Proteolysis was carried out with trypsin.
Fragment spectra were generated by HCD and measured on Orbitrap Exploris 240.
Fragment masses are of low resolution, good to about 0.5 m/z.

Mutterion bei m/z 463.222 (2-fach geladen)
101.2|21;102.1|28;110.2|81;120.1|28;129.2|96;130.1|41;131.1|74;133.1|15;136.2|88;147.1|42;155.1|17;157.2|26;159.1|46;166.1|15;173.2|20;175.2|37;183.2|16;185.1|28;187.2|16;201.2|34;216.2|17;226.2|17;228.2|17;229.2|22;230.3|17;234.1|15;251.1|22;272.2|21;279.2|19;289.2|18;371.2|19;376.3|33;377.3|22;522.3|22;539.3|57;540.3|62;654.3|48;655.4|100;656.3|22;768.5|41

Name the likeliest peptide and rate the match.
{"SAIDYSGGR": 0.99}

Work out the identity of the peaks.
{"131.1": "a(2)", "136.2": "Y immonium", "157.2": "y(1)-H2O", "159.1": "b(2)", "175.2": "y(1)", "272.2": "b(3)", "289.2": "y(3)", "376.3": "y(4)", "522.3": "y(5)-NH3 or a(5)", "539.3": "y(5)", "654.3": "y(6)"}

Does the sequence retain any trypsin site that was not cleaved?
None were missed.